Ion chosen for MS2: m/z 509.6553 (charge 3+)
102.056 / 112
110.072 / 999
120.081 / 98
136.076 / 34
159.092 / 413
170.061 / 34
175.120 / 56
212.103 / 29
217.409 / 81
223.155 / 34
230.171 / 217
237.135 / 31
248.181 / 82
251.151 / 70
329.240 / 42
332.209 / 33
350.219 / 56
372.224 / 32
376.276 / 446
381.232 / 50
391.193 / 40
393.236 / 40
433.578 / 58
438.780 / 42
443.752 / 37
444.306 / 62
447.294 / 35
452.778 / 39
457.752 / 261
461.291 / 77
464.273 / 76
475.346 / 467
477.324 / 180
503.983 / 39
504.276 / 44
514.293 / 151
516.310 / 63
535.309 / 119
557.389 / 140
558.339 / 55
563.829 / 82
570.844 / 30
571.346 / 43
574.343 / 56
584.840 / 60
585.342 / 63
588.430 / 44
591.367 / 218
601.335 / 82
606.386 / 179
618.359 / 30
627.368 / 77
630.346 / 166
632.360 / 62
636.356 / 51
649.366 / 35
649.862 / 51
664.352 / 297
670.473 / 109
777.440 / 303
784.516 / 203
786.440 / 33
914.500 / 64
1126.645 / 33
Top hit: (tmt)-TLLLNHMVK(tmt), probability 99%
Monoisotopic mass: 1525.9420 Da
Explained intensity: 41%
Cleavages seen: 7 of 8
Source protein: Transforming growth factor-beta-induced protein ig-h3 (Tgfbi, D4A8G5)
Residues: 433-441
Residues the ladder does not order: T1-L2
Assigned peaks:
110.07 → immonium H
230.17 → intact tag
372.22 → y(4)²⁺
376.28 → y(1)
444.31 → b(2)
452.78 → b(6)-NH3²⁺
461.29 → b(6)²⁺
475.35 → y(2)
503.98 → parent-NH3³⁺
557.39 → b(3)
606.39 → y(3)
670.47 → b(4)
784.52 → b(5)
Likely co-fragmented peptide: (tmt)-VWDPNSPLTDR (3+, m/z 510.27): y(1) 175.12, y(3) 391.19, y(4) 504.28, y(5) 601.34, b(3) 630.35

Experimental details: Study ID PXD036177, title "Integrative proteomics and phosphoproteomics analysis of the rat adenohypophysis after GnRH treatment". The biological source of the sample is Rattus norvegicus. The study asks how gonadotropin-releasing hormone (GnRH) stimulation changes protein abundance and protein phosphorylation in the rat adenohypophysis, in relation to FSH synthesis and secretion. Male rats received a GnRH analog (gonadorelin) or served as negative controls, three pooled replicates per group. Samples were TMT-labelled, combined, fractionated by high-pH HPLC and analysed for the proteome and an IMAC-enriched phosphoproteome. Experimental condition: material: adenohypophysis; multiplexed conditions: negative control and GnRH (gonadorelin) treated. The peptides result from digestion with trypsin. Run on Q Exactive HF, fragmented with HCD.